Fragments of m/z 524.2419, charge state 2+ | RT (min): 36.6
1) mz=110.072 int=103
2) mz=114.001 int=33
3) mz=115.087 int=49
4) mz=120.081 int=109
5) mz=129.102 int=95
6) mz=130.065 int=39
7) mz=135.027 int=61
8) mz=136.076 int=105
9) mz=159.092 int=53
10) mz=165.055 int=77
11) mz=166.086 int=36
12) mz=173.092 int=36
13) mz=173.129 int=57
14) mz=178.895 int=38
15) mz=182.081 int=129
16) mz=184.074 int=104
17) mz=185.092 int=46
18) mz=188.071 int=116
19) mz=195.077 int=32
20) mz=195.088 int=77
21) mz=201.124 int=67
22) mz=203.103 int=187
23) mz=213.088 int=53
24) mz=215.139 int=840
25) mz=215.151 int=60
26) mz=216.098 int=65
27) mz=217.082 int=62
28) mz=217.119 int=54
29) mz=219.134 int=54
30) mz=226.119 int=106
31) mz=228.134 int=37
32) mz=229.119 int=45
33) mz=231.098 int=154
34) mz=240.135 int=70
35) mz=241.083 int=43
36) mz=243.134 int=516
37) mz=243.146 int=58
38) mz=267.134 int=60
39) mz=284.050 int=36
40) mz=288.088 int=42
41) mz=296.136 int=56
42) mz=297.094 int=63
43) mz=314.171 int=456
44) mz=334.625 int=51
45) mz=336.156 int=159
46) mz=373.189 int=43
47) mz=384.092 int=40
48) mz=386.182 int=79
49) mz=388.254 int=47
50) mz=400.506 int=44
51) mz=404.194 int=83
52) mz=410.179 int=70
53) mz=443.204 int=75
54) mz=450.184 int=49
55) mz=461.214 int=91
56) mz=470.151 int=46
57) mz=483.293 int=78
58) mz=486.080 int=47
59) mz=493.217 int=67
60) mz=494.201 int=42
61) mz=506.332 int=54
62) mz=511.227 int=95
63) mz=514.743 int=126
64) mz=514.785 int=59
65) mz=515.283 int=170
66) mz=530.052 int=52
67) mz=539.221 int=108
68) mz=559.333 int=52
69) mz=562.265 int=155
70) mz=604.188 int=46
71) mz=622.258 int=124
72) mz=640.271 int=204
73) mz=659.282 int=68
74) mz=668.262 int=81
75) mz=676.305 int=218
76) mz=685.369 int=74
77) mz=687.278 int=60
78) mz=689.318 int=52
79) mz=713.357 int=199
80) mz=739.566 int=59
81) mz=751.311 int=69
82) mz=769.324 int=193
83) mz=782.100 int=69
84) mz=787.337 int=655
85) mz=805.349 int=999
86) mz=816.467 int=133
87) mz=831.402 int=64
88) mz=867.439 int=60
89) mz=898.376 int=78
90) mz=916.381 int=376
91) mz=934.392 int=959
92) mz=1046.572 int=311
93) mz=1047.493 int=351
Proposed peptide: IEENTGHTF
Conf.: 0.99
Close rivals: none
Modified residues: none; Molecular formula: C45H66N12O17; Precursor mass error: +2.2 ppm; Share of listed intensity explained: 47%; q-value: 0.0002; Protein match: Alpha-ketoglutarate-dependent dioxygenase alkB homolog 3 (ALKBH3, Q96Q83); Residues: 165-173; Organism: Homo sapiens; Neutral mass: 1046.469 Da; Order not fixed by the main ion series: none
Peak identities: 110.072 -> imm H | 120.081 -> imm F | 166.086 -> y1 | 195.088 -> internal-GH | 215.139 -> a2 | 216.098 -> internal-NT | 243.134 -> b2 | 267.134 -> y2 | 296.136 -> internal-TGH | 386.182 -> y3-H2O | 404.194 -> y3 | 410.179 -> internal-NTGH | 443.204 -> y4-H2O | 461.214 -> y4 | 562.265 -> y5 | 659.282 -> y6-NH3 | 676.305 -> y6 | 787.337 -> y7-H2O | 805.349 -> y7 | 916.381 -> y8-H2O | 934.392 -> y8

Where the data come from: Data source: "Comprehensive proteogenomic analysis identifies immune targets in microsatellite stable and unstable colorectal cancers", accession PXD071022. Sample: Homo sapiens. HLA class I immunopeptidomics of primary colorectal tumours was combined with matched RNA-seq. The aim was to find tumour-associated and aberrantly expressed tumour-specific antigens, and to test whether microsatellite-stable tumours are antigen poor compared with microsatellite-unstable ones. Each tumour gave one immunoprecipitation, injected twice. Sample conditions: material: primary tumor tissue (large intestine); clinical group: colorectal adenocarcinoma; extract: HLA class I peptides (W6/32 immunoprecipitation). Keep in mind that nobody digested this sample with a protease before measuring it. Mass spectrometer: Orbitrap Ascend.